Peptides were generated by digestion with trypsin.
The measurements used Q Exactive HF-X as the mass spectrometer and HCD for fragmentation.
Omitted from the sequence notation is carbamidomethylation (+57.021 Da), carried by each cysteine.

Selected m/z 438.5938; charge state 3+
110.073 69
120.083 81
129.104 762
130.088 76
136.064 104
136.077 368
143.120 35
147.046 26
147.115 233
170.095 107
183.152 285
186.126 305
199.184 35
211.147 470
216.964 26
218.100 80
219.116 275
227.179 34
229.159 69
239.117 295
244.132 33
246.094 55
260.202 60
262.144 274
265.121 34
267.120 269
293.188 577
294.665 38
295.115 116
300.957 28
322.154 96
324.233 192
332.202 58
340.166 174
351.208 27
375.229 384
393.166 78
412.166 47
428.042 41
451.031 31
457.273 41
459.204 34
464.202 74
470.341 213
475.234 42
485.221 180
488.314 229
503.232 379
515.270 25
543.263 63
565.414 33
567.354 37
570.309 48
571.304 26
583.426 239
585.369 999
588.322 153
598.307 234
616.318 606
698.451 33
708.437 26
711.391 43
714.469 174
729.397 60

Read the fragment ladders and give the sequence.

Neutral mass 1312.760 Da (precursor m/z 438.5938, 3+).

The y series is read from the C-terminus and starts from water plus a proton (19.018):
y1 147.115: +128.097 = K
y2 262.144: +115.029 = D
y3 375.229: +113.085 = L/I
y4 488.314: +113.085 = L/I
y5 585.369: +97.055 = P
y6 698.451: +113.082 = L/I
Delta (MH+ - last y): 615.32 = a gap that this step does not resolve

The b ions, taken from the N-terminus, build up from a proton (1.007):
b2 239.117: +238.110 = a mass that would fit H + T
b3 340.166: +101.049 = T
b4 503.232: +163.066 = Y
b5 616.318: +113.086 = L/I
b6 729.397: +113.079 = L/I

Combined: {238.110}TYLLPLLDK. These steps give only the mass of each gap. I and L are not distinguished.

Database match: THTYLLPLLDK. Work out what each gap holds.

238.110 = TH (calculated 238.107)
The peptide's calculated mass is 1312.739 Da.

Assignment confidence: confident
Peak identities: 147.115 -> y1 +K; 262.144 -> y2 +D; 375.229 -> y3 +L; 488.314 -> y4 +L; 585.369 -> y5 +P; 293.188 -> y5++; 698.451 -> y6 +L; 239.117 -> b2 +TH; 340.166 -> b3 +T; 503.232 -> b4 +Y; 616.318 -> b5 +L; 729.397 -> b6 +L; 129.104 -> y1-H2O; 130.088 -> y1-NH3; 244.132 -> y2-H2O; 567.354 -> y5-H2O; 322.154 -> b3-H2O; 485.221 -> b4-H2O; 598.307 -> b5-H2O; 711.391 -> b6-H2O; 475.234 -> a4; 588.322 -> a5; 183.152 -> int. LP-CO; 199.184 -> int. LL-CO; 211.147 -> int. LP; 227.179 -> int. LL; 265.121 -> int. TY; 324.233 -> int. LLP; 515.270 -> int. HTYL; 110.073 -> imm H; 136.077 -> imm Y